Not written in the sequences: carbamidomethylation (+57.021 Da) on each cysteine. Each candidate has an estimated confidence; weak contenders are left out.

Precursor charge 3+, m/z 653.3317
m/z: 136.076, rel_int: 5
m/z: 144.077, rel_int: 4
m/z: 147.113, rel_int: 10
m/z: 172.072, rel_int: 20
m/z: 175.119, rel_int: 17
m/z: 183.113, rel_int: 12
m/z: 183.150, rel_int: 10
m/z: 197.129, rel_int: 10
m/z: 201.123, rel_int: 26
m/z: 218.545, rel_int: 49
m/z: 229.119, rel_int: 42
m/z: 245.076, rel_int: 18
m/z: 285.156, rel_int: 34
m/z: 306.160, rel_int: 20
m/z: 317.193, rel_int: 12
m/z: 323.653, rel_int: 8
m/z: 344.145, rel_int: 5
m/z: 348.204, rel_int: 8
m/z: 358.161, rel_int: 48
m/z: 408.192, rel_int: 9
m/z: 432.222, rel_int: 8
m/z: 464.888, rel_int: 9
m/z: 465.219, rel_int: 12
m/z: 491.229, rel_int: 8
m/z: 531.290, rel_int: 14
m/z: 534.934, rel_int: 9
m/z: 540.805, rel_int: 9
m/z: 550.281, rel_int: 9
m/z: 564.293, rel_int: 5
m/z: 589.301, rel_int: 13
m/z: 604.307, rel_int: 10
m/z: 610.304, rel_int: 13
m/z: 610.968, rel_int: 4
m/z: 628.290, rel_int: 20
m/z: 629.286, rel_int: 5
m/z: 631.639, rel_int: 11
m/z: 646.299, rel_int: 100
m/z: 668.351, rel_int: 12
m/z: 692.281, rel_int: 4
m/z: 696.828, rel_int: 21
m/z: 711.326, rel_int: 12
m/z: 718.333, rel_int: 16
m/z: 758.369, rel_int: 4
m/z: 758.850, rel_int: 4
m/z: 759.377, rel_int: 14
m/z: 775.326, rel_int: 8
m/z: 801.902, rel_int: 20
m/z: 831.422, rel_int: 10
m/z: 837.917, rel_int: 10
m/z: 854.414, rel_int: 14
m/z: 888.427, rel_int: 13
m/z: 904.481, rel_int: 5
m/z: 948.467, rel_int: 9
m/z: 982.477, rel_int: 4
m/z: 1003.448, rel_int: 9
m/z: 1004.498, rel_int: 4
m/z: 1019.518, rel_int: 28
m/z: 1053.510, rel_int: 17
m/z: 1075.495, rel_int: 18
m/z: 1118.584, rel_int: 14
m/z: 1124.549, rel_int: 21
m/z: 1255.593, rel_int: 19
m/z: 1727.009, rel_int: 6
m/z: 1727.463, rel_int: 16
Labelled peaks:
- 175.119: y_1 +R
- 317.193: y_3 +AA
- 432.222: y_4 +D
- 531.290: y_5 +V
- 668.351: y_6 +H
- 854.414: y_8 +GE
- 982.477: y_9 +Q
- 1053.510: y_10 +A
- 1124.549: y_11 +A
- 1255.593: y_12 +M
- 628.290: y_12++
- 696.828: y_13++ +H
- 801.902: y_15++ +PL
- 172.072: b_2 +NG
- 285.156: b_3 +L
- 144.077: a_2
- 348.204: int PLH
- 550.281: int PLHMA
Peptide call: NGLAPLHMAAQGEHVDAAR - 0.90
PTMs: none
Molecular formula: C82H132N28O26S
Bonds covered: 14 of 18
Precursor neutral mass: 1956.973 Da

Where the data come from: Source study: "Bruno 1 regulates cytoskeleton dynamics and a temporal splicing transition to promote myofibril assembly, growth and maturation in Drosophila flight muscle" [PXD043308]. The sample was sourced from Drosophila melanogaster. The peptides result from digestion with trypsin. Fragmentation by HCD; spectra measured on Q Exactive HF.